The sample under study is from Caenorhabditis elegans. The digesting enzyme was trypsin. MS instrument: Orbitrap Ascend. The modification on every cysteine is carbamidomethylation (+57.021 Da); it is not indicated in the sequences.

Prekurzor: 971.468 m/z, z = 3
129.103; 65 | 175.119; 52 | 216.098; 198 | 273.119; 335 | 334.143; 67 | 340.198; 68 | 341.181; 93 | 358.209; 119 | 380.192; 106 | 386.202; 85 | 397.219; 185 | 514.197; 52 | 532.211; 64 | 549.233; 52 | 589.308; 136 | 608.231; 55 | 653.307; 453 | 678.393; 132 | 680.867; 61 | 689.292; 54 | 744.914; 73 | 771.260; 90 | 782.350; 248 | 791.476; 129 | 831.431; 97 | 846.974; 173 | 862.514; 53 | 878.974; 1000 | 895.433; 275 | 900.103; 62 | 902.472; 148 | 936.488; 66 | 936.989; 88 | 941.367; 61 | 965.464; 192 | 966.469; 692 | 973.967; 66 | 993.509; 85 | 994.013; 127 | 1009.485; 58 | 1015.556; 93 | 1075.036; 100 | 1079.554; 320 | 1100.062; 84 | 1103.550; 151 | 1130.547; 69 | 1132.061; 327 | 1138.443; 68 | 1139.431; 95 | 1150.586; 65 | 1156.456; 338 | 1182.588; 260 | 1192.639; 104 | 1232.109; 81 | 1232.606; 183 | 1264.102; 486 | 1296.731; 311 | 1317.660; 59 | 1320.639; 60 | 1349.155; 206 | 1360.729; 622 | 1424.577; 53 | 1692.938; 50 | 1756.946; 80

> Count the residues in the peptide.
The peptide has 27 residues.

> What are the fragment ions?
* 878.974 = y16++
* 966.469 = y8
* 1360.729 = y12
* 1264.102 = y23++
* 653.307 = y5
* 1156.456 = b11
* 273.119 = b3
* 1132.061 = y21++
* 1079.554 = y9
* 1296.731 = y12-CH4SO
* 895.433 = y7
* 1182.588 = y22++
* 782.350 = y6
* 1349.155 = y25++
* 216.098 = b2
* 965.464 = prec-H2O+++
* 397.219 = internal-PGNK
* 1232.606 = y23-CH4SO++ isotope
* 846.974 = y16-CH4SO++
* 1103.550 = y20++
* 902.472 = y8-CH4SO
* 589.308 = y5-CH4SO
* 994.013 = y18++ isotope
* 358.209 = a4
* 1192.639 = y10
* 1075.036 = y19++
* 831.431 = y7-CH4SO
* 1139.431 = b11-NH3
* 1015.556 = y9-CH4SO
* 936.989 = y17++ isotope
* 386.202 = b4
* 993.509 = y18++
* 1100.062 = y21-CH4SO++
* 1232.109 = y23-CH4SO++
* 1756.946 = y16
* 744.914 = y13++
* 1130.547 = b22++
* 340.198 = internal-NKP
* 1138.443 = b11-H2O
* 334.143 = internal-GIM[+31.9898]
* 936.488 = y17++
* 973.967 = b19++
* 1150.586 = y22-CH4SO++
* 532.211 = b5-NH3
* 680.867 = y12++
* 1320.639 = y24++
* 1009.485 = b20++
* 689.292 = b7-H2O
* 1424.577 = b14
* 175.119 = y1
* 549.233 = b5
* 1692.938 = y16-CH4SO

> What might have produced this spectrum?
- TNGIM[+31.9898]TGGYNDPGNKPALIALEPM[+15.9949]YAR - 90%